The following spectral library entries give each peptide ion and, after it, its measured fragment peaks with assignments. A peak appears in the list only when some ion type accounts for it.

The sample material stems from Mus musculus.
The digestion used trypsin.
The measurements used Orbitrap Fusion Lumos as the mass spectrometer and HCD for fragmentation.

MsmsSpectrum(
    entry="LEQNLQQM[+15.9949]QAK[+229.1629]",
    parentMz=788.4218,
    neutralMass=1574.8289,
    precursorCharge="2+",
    msms=[
    (1269.716, 75, "y9-CH4SO"),
    (1205.653, 70, "y8"),
    (1141.652, 298, "y8-CH4SO"),
    (1091.607, 94, "y7"),
    (1027.610, 348, "y7-CH4SO"),
    (978.525, 349, "y6"),
    (961.497, 160, "y6-NH3"),
    (914.526, 779, "y6-CH4SO"),
    (850.465, 397, "y5"),
    (833.439, 191, "y5-NH3"),
    (786.468, 972, "y5-CH4SO"),
    (722.407, 413, "y4"),
    (709.351, 82, "b6-NH3"),
    (658.409, 1000, "y4-CH4SO"),
    (598.320, 204, "b5"),
    (575.372, 822, "y3"),
    (570.325, 90, "a5"),
    (558.345, 360, "y3-NH3"),
    (557.362, 100, "y3-H2O"),
    (485.236, 273, "b4"),
    (484.252, 87, "int QNLQ"),
    (468.209, 106, "b4-NH3"),
    (467.225, 230, "b4-H2O"),
    (447.313, 934, "y2"),
    (376.276, 737, "y1"),
    (372.152, 104, "int EQN"),
    (371.193, 200, "b3"),
    (356.193, 220, "int QNL"),
    (354.141, 238, "int EQN-H2O"),
    (243.134, 324, "b2"),
    (230.170, 280, "whole tag"),
    (215.139, 278, "a2")
]
)
Probability correct: 0.99

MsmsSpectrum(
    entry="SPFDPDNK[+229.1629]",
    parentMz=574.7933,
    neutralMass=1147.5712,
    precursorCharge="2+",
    msms=[
    (964.493, 98, "y6"),
    (817.425, 148, "y5"),
    (800.397, 12, "y5-NH3"),
    (799.413, 10, "y5-H2O"),
    (702.398, 1000, "y4"),
    (685.372, 40, "y4-NH3"),
    (684.388, 29, "y4-H2O"),
    (605.346, 202, "y3"),
    (588.319, 23, "y3-NH3"),
    (531.276, 10, "y7++"),
    (490.319, 375, "y2"),
    (473.292, 29, "y2-NH3"),
    (447.188, 116, "b4"),
    (429.177, 16, "b4-H2O"),
    (409.216, 12, "y5++"),
    (376.276, 197, "y1"),
    (360.156, 231, "int PFD"),
    (351.703, 101, "y4++"),
    (343.190, 18, "y4-NH3++"),
    (332.160, 69, "b3"),
    (328.114, 14, "int DPD"),
    (314.150, 79, "b3-H2O"),
    (263.103, 32, "int FD"),
    (245.128, 38, "int PF"),
    (235.107, 15, "int FD-CO"),
    (230.170, 176, "whole tag"),
    (217.134, 88, "int PF-CO"),
    (213.087, 34, "int DP"),
    (185.092, 211, "b2"),
    (157.097, 265, "a2"),
    (120.081, 210, "immonium F")
]
)
Probability correct: 0.99

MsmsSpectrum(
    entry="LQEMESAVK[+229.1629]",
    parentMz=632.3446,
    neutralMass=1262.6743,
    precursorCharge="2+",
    msms=[
    (1133.570, 87, "y8-NH3"),
    (1022.538, 601, "y7"),
    (1004.529, 143, "y7-H2O"),
    (893.496, 499, "y6"),
    (875.486, 35, "y6-H2O"),
    (762.456, 641, "y5"),
    (744.445, 150, "y5-H2O"),
    (615.403, 38, "y4-H2O"),
    (566.797, 41, "y8-H2O++"),
    (546.382, 442, "y3"),
    (485.208, 18, "b4-NH3"),
    (475.344, 656, "y2"),
    (390.133, 18, "int EME"),
    (389.149, 43, "int QEM"),
    (376.276, 1000, "y1"),
    (372.122, 98, "int EME-H2O"),
    (371.193, 315, "b3"),
    (371.139, 33, "int QEM-H2O"),
    (354.166, 76, "b3-NH3"),
    (353.182, 23, "b3-H2O"),
    (348.123, 26, "int MES"),
    (330.112, 19, "int MES-H2O"),
    (261.090, 140, "int EM"),
    (258.108, 189, "int QE"),
    (243.080, 77, "int EM-H2O"),
    (242.150, 612, "b2"),
    (240.098, 54, "int QE-H2O"),
    (233.095, 87, "int EM-CO"),
    (230.170, 326, "whole tag"),
    (230.113, 37, "int QE-CO"),
    (225.123, 240, "b2-NH3"),
    (217.082, 19, "int ES"),
    (214.155, 32, "a2"),
    (199.071, 37, "int ES-H2O")
]
)
Probability correct: 0.99

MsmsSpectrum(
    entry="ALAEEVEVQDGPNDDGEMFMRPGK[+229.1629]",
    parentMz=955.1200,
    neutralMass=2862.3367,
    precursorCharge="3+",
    msms=[
    (1894.856, 44, "y15"),
    (1779.833, 85, "y14"),
    (1722.812, 44, "y13"),
    (1511.717, 75, "y11"),
    (1396.690, 144, "y10"),
    (1281.663, 271, "y9"),
    (1126.018, 81, "y18++"),
    (1117.014, 76, "y18-H2O++"),
    (1095.600, 99, "y7"),
    (1078.574, 48, "y7-NH3"),
    (1061.499, 134, "y17++"),
    (1011.965, 96, "y16++"),
    (1003.451, 276, "y16-NH3++"),
    (1002.957, 96, "y16-H2O++"),
    (964.559, 76, "y6"),
    (947.935, 298, "y15++"),
    (947.531, 55, "y6-NH3"),
    (938.930, 38, "y15-H2O++"),
    (890.421, 1000, "y14++"),
    (881.908, 119, "y14-NH3++"),
    (881.415, 75, "y14-H2O++"),
    (861.911, 258, "y13++"),
    (853.397, 52, "y13-NH3++"),
    (817.489, 62, "y5"),
    (813.384, 52, "y12++"),
    (800.464, 47, "y5-NH3"),
    (756.361, 51, "y11++"),
    (742.364, 43, "b7"),
    (698.849, 385, "y10++"),
    (686.452, 55, "y4"),
    (669.425, 59, "y4-NH3"),
    (641.336, 724, "y9++"),
    (613.319, 47, "b6"),
    (548.304, 109, "y7++"),
    (530.350, 407, "y3"),
    (514.251, 65, "b5"),
    (443.213, 42, "int LAEE"),
    (429.198, 66, "int AEEV"),
    (385.208, 71, "b4"),
    (376.276, 75, "y1"),
    (358.161, 70, "int EEV"),
    (340.150, 86, "int EEV-H2O"),
    (330.130, 196, "int AEE"),
    (314.171, 43, "int LAE"),
    (259.093, 91, "int EE"),
    (256.166, 125, "b3"),
    (230.170, 144, "whole tag"),
    (229.118, 134, "int EV"),
    (211.108, 52, "int EV-H2O"),
    (201.123, 85, "int EV-CO"),
    (201.087, 195, "int AE"),
    (185.128, 197, "b2"),
    (173.092, 84, "int AE-CO"),
    (157.134, 129, "a2")
]
)
Probability correct: 0.99

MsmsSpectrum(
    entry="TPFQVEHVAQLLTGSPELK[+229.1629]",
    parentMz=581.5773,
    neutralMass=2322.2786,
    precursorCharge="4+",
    msms=[
    (1250.654, 53, "b11"),
    (1137.570, 144, "b10"),
    (1009.510, 151, "b9"),
    (938.473, 102, "b8"),
    (909.467, 42, "b17-NH3++"),
    (839.405, 132, "b7"),
    (821.395, 37, "b7-H2O"),
    (811.410, 79, "a7"),
    (738.358, 50, "int PFQVEH"),
    (715.456, 278, "y4"),
    (702.346, 76, "b6"),
    (626.332, 76, "b11++ M+1"),
    (625.831, 57, "b11++"),
    (618.403, 553, "y3"),
    (600.392, 179, "y3-H2O"),
    (573.304, 39, "b5"),
    (569.289, 280, "b10++"),
    (555.291, 62, "b5-H2O"),
    (505.260, 102, "b9++"),
    (489.360, 1000, "y2"),
    (474.235, 48, "b4"),
    (469.741, 88, "b8++"),
    (420.206, 107, "b7++"),
    (376.276, 972, "y1"),
    (373.187, 52, "int PFQ"),
    (366.178, 40, "int VEH"),
    (358.232, 194, "y4++"),
    (349.226, 54, "y4-H2O++"),
    (230.170, 185, "whole tag"),
    (227.103, 271, "int PE"),
    (215.139, 41, "int LT"),
    (200.103, 57, "int AQ"),
    (199.108, 326, "b2"),
    (197.129, 51, "int LT-H2O"),
    (171.113, 96, "a2"),
    (159.076, 40, "int TG"),
    (120.081, 109, "immonium F")
]
)
Probability correct: 0.99